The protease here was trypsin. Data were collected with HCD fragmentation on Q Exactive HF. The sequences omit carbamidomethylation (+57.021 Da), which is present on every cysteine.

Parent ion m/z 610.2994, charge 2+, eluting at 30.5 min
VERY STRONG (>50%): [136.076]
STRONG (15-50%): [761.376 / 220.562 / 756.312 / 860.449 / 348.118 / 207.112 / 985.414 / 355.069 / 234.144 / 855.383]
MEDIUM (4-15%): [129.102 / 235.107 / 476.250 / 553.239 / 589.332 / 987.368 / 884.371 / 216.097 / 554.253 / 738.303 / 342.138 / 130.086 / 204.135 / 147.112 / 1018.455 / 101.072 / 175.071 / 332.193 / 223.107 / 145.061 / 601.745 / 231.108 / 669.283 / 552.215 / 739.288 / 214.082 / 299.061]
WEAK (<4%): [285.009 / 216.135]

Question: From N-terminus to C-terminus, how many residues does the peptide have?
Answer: 14 residues.

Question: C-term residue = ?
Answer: K (lysine).

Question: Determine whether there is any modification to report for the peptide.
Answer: No.

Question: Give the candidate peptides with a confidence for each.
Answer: SGSQVGDLGSGAGK, 0.99

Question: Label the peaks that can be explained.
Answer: 101.072 Imm-Q, 129.102 y_1-H2O+, 130.086 y_1-NH3+, 145.061 b_2+, 147.112 y_1+, 204.135 y_2+, 214.082 b_3-H2O+, 216.097 internal SGA, 332.193 y_4+, 342.138 b_4-H2O+, 476.250 y_6+, 589.332 y_7+, 761.376 y_9+, 860.449 y_10+

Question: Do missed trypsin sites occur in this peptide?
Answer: None.

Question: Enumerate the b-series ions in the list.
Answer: b2.